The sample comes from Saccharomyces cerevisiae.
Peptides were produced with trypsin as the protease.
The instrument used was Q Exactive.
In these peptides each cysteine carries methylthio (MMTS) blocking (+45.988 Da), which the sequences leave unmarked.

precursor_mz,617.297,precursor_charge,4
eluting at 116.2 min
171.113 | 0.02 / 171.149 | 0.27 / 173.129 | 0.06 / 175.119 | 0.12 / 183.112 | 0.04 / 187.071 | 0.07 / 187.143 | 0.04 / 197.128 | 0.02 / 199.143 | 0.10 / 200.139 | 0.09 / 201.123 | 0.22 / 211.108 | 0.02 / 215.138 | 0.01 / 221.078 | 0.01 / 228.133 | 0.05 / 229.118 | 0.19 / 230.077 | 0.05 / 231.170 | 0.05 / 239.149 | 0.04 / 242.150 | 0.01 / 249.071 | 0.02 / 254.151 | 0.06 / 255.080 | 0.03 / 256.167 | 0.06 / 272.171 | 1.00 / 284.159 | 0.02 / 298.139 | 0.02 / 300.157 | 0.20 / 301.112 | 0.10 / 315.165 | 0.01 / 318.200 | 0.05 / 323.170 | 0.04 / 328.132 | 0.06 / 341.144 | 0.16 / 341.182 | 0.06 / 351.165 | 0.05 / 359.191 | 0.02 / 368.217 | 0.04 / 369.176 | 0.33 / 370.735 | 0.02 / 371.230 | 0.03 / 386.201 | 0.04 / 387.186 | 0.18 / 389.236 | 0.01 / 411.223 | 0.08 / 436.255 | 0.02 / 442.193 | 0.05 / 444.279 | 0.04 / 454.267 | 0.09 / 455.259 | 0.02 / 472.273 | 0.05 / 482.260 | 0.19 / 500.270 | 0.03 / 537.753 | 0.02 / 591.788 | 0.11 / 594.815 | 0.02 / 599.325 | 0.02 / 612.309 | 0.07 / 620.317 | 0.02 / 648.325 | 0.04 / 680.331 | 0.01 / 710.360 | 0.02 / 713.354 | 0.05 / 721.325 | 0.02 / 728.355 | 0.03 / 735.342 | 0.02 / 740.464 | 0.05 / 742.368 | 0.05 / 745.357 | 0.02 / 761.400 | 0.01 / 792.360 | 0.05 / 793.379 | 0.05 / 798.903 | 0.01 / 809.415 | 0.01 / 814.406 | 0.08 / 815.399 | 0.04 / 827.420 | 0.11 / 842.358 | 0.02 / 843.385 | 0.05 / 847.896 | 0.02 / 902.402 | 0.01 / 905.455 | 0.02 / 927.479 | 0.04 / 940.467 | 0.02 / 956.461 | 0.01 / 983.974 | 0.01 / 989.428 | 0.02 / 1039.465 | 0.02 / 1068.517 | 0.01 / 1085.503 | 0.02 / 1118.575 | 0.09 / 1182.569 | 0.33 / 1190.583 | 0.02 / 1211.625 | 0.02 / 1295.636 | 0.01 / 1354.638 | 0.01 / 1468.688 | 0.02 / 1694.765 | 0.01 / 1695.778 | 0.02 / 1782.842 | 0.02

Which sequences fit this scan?
ADNISPEDYHLFHLTTPQDPR - 0.99

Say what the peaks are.
y1 at 175.12, y2 at 272.17, y5 at 612.31, y6 at 713.35, y7 at 814.41, y8 at 927.48, y10 at 1211.63, b2 at 187.07, b3 at 301.11, b8 at 842.36, y5-NH3++ at 298.14, internal TTP at 300.16, internal NIS at 315.17, internal PQD at 341.14, internal TPQD at 442.19

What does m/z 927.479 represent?
m/z 927.479 is labelled y8, which refers to the last 8 residues (LTTPQDPR), charge 1+.

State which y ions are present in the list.
y1, y2, y5, y6, y7, y8 and y10.

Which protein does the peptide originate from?
2-(3-amino-3-carboxypropyl)histidine synthase subunit 2 (DPH2, P32461), residues 240 to 260.

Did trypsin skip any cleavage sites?
There are none.